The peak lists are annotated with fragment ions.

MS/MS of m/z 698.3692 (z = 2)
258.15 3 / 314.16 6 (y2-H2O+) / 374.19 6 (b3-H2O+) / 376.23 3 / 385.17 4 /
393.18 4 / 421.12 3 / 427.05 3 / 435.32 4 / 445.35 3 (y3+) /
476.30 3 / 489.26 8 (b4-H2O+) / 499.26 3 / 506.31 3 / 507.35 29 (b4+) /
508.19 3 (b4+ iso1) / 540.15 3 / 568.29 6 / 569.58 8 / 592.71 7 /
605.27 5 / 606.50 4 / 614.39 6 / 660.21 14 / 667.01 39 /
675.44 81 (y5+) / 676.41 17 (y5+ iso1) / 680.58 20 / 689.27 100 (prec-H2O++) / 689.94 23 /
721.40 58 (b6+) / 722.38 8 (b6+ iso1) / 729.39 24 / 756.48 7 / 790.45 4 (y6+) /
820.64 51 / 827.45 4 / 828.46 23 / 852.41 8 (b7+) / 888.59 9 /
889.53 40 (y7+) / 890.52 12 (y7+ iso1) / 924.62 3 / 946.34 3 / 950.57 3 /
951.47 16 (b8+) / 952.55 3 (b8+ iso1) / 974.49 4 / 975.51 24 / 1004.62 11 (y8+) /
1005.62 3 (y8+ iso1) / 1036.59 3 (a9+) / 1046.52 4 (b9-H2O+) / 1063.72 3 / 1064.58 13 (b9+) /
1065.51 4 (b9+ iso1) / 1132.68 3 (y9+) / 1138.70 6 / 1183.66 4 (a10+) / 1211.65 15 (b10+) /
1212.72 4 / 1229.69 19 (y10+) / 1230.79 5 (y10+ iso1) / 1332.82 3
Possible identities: {"R[Label:13C(6)15N(4)]PQDVDMVIFR[Label:13C(6)15N(4)]": 0.99}
Modified residues: a heavy SILAC label on R1 and a heavy SILAC label on R11
Monoisotopic mass: 1394.7243 Da
Matched intensity: 59%
Observed mass: 1394.724 Da
Residues the ladder does not order: none

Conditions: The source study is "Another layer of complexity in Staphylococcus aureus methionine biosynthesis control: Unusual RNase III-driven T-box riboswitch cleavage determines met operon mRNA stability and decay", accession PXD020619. The sample material stems from Staphylococcus aureus subsp. aureus str. Newman. Sample conditions: strain: Newman; material: cells; medium: chemically defined medium without methionine; treatment: methionine addition after methionine deprivation; dose: 10 mM methionine. Digestion enzyme: trypsin. Low-resolution MS/MS; allow 0.5 m/z on fragment masses.